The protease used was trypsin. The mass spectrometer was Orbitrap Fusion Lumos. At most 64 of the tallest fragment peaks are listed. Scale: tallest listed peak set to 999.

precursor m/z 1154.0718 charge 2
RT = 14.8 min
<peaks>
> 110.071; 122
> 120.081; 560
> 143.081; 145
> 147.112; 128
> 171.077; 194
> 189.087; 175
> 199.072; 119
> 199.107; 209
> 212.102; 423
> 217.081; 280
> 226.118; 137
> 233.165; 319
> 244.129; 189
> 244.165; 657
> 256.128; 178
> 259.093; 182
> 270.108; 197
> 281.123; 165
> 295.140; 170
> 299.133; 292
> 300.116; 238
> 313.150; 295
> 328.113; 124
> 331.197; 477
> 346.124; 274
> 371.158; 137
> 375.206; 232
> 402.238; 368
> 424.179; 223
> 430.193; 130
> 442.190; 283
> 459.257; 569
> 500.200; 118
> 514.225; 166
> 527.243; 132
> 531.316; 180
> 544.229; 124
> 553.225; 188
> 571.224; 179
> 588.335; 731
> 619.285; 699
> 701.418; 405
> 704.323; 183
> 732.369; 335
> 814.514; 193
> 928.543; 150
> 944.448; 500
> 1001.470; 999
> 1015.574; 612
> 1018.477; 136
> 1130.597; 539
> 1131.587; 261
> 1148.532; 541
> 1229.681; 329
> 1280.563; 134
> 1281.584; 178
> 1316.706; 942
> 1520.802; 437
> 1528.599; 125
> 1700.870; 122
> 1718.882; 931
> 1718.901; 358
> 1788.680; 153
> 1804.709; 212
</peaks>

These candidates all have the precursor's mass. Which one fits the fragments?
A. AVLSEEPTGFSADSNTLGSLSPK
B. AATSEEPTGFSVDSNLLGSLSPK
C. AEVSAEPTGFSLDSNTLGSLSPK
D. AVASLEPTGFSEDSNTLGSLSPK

AATSEEPTGFSVDSNLLGSLSPK, option B.

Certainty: 0.99
Explained peaks:
- y1, 147.112
- y2, 244.165
- y3, 331.197
- y5, 531.316
- y6, 588.335
- y7, 701.418
- y8, 814.514
- y9, 928.543
- y10, 1015.574
- y11, 1130.597
- y12, 1229.681
- y13, 1316.706
- y15, 1520.802
- y17, 1718.901
- b2, 143.081
- b3, 244.129
- y17-H2O, 1700.870
- b3-H2O, 226.118
- b4-H2O, 313.150
- b5-H2O, 442.190
- int TS-H2O, 171.077
- int TS, 189.087
- int SE-H2O, 199.072
- int PT, 199.107
- int SE, 217.081
- int PTG, 256.128
- int EE, 259.093
- int SEE-H2O, 328.113
- int SEE, 346.124
- int DSNL, 430.193
- Imm-F, 120.081